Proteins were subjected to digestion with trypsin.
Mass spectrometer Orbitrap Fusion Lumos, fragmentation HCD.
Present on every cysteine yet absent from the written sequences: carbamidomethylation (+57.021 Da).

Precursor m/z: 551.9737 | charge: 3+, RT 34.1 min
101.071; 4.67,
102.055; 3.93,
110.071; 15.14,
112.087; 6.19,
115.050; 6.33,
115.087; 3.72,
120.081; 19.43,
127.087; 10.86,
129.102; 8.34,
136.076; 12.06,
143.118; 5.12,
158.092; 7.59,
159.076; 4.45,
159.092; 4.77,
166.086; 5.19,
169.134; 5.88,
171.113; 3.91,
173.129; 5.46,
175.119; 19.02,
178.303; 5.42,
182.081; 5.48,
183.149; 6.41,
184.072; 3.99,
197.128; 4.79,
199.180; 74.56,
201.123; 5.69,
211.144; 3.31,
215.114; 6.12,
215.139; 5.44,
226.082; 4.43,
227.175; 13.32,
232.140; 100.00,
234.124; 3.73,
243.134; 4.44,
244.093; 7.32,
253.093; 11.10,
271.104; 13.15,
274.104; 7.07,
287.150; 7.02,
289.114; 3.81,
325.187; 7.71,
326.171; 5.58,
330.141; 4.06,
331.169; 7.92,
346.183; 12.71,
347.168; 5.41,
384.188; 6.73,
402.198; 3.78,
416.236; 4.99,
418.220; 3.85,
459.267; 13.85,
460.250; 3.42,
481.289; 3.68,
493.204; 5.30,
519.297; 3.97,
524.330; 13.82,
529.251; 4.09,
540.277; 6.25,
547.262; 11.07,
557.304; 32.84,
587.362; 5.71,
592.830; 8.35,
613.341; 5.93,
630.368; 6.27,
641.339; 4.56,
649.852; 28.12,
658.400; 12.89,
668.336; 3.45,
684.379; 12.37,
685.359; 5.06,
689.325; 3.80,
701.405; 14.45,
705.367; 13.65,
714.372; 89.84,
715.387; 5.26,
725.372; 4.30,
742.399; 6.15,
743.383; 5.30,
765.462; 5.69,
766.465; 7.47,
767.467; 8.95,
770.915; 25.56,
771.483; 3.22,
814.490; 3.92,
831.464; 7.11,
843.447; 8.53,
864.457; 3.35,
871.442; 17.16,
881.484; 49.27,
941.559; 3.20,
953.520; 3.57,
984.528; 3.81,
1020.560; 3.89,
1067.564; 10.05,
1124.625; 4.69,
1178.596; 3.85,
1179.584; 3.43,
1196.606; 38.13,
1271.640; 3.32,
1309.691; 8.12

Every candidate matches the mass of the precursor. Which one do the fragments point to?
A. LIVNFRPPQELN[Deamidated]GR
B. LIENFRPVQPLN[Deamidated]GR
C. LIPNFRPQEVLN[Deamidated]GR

Which one? B, LIENFRPVQPLN[Deamidated]GR.

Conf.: very strong
Identified fragments:
m/z 101.071: imm. Q
m/z 102.055: imm. E
m/z 112.087: imm. R-17
m/z 120.081: imm. F
m/z 158.092: y1-17
m/z 169.134: int(PV-28)
m/z 175.119: y1
m/z 183.149: int(PL-28)
m/z 197.128: int(PV)
m/z 199.180: a2
m/z 211.144: int(PL)
m/z 215.114: y2-17
m/z 215.139: int(IE-28)
m/z 226.082: int(EN-18)
m/z 227.175: b2
m/z 232.140: y2
m/z 243.134: int(IE)
m/z 244.093: int(EN)
m/z 325.187: int(PVQ)
m/z 326.171: int(PLN[Deamidated])
m/z 330.141: y3-17
m/z 347.168: y3
m/z 418.220: int(NFR)
m/z 460.250: y4
m/z 481.289: int(RPVQ)
m/z 519.297: y9^2+
m/z 540.277: y5-17
m/z 547.262: int(ENFR)
m/z 557.304: y5
m/z 592.830: y10^2+
m/z 641.339: y11-17^2+
m/z 649.852: y11^2+
m/z 668.336: y6-17
m/z 685.359: y6
m/z 705.367: y12-18^2+
m/z 714.372: y12^2+
m/z 770.915: y13^2+
m/z 864.457: y8-17
m/z 881.484: y8
m/z 1020.560: y9-17